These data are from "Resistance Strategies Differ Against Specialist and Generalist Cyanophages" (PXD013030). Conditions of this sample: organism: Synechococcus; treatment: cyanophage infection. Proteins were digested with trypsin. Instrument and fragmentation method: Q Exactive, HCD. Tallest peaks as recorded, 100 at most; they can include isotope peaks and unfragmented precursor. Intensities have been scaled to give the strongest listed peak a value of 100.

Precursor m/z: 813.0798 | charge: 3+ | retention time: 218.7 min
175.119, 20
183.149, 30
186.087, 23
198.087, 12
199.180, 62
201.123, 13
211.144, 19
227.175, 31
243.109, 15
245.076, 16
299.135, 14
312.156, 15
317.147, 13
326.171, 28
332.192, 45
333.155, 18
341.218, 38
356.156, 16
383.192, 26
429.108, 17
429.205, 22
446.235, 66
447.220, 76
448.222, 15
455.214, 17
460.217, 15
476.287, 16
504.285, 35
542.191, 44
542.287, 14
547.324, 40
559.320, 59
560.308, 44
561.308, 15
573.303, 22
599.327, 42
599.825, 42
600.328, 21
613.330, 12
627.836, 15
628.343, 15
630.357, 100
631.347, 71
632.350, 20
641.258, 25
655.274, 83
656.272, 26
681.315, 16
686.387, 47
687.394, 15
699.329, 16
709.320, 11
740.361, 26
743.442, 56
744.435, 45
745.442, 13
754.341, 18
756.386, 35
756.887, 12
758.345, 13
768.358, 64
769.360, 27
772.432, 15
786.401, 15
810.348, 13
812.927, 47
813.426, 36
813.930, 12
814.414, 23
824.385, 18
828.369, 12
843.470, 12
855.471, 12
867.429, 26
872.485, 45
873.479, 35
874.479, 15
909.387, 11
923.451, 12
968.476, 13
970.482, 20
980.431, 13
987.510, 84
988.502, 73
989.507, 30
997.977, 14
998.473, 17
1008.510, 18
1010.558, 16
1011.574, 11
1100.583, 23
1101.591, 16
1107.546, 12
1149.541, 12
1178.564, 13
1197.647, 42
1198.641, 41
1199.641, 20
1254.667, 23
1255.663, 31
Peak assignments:
332.19 y3
446.24 y4
559.32 y5
630.36 y6
743.44 y7
872.49 y8
987.51 y9
1197.65 y11
599.33 y11^2+
1254.67 y12
627.84 y12^2+
227.18 b2
341.22 b3
504.29 b4
655.27 b5
768.36 b6
867.43 b7
968.48 b8
429.21 y4-NH3
542.29 y5-NH3
613.33 y6-NH3
970.48 y9-NH3
199.18 a2
476.29 a4
740.36 a6
183.15 internal-PL-CO
186.09 internal-GQ
201.12 internal-VT
211.14 internal-PL
245.08 internal-DE
317.15 internal-TGGT
326.17 internal-PLD
383.19 internal-GPLD
429.11 internal-NYC[Trioxidation]
455.21 internal-PLDE
542.19 internal-INYC[Trioxidation]
599.83 y11^2+ isotope
600.33 y11^2+ 2nd isotope
628.34 y12^2+ isotope
656.27 b5 isotope
769.36 b6 isotope
1198.64 y11 isotope
1199.64 y11 2nd isotope
1255.66 y12 isotope
Potential peptides:
- LINYC[Trioxidation]LVTGGTGPLDELAINGQK 90%
PTMs: trioxidation on C5; Molecular formula: C105H173N27O37S; Precursor error: -1.3 ppm; Intensity explained: 55%; Cleavages seen: 16 of 22; Stretches of unproven order: G9-T11, P13-L14, G21-K23